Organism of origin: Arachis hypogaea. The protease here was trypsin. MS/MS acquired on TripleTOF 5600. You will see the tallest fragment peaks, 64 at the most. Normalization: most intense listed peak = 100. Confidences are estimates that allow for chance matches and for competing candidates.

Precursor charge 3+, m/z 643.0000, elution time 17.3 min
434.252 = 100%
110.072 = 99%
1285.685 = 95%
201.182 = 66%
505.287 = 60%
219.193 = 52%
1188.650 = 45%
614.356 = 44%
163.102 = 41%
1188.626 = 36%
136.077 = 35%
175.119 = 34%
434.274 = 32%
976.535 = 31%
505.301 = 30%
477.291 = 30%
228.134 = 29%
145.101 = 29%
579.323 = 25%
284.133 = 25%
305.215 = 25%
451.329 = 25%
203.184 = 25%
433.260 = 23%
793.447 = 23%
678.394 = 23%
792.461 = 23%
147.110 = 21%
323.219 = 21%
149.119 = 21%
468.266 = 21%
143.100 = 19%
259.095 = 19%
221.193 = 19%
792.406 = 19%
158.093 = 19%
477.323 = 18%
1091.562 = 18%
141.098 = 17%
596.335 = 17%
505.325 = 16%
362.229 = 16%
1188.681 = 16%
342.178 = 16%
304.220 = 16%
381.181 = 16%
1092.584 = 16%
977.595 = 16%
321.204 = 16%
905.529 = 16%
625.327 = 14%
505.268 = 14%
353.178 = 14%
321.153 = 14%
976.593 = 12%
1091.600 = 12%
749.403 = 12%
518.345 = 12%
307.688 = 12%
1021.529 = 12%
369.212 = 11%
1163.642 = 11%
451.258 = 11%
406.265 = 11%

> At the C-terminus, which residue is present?
Arginine, symbol R.

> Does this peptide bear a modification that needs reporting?
Yes, the peptide bears an iTRAQ 8-plex tag on the N-terminus.

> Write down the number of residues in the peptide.
A total of 14 residues.

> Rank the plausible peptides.
(itraq8)-EAHPPDAINVQIYR
How sure: 0.99
Next best: none

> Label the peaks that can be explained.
[(110.072, "imm. H"), (136.077, "imm. Y"), (158.093, "y1-NH3"), (175.119, "y1"), (228.134, "int. IN"), (305.215, "whole tag"), (321.153, "y2-NH3"), (342.178, "int. NVQ"), (381.181, "int. PPDA"), (406.265, "a1"), (433.260, "y3-H2O"), (434.252, "b1"), (451.258, "y3"), (477.291, "a2"), (505.287, "b2"), (579.323, "y4"), (614.356, "a3"), (625.327, "b9++"), (678.394, "y5"), (792.461, "y6"), (905.529, "y7"), (976.535, "y8"), (1091.600, "y9"), (1188.626, "y10"), (1285.685, "y11")]

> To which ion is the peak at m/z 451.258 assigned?
Ion: y3. m/z: 451.258. Corresponds to the last 3 residues (IYR), charge 1+.

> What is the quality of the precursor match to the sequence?
Calculated m/z: 643.0161; error: -25.1 ppm.

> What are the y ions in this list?
y1, y3, y4, y5, y6, y7, y8, y9, y10 and y11.